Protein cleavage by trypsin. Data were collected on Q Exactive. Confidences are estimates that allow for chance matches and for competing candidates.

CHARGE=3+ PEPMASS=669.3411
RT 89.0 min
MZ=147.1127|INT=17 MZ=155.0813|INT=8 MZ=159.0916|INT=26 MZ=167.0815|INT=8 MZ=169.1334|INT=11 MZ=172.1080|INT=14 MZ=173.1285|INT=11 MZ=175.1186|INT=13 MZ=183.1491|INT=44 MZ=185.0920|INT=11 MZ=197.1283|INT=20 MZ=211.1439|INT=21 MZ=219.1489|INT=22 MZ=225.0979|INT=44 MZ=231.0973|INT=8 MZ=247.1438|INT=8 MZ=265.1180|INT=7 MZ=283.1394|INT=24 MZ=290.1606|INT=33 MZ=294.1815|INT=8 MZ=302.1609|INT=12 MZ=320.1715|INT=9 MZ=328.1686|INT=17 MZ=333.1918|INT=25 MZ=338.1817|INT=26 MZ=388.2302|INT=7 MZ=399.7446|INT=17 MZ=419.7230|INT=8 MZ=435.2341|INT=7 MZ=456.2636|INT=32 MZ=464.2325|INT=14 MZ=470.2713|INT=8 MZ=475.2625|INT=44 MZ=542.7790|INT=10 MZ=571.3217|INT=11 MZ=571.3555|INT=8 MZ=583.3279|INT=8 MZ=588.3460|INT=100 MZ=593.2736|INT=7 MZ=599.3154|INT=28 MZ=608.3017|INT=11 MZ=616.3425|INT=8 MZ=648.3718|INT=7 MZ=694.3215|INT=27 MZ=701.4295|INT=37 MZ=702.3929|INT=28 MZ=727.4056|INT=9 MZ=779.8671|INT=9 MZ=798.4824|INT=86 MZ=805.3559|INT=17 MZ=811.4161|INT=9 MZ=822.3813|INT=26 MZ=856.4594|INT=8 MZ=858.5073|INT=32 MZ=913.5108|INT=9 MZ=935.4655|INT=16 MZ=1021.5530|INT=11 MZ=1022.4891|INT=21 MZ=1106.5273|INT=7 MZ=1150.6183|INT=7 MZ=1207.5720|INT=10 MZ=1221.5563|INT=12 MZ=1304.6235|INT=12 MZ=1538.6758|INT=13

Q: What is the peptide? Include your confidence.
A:
#1 FVKPVMPGQSLQTEMWK (prob. 90%)

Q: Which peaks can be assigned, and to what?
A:
- 147.11: y1
- 159.09: Imm-W
- 219.15: a2
- 247.14: b2
- 283.14: int PGQ
- 328.17: int PVM
- 333.19: y2
- 456.26: int KPVM
- 464.23: y3
- 571.36: b5
- 593.27: y4
- 694.32: y5
- 702.39: b6
- 805.36: y6-NH3
- 822.38: y6
- 935.47: y7
- 1022.49: y8
- 1207.57: y10
- 1304.62: y11

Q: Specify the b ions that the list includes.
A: b2, b5 and b6.

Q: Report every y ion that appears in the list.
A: y1, y2, y3, y4, y5, y6, y7, y8, y10 and y11.

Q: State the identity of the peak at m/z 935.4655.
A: The ion y7 accounts for m/z 935.4655: the last 7 residues (LQTEMWK), charge 1+.

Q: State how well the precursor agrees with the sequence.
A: theoretical_mz=669.3461; error=-7.5 ppm.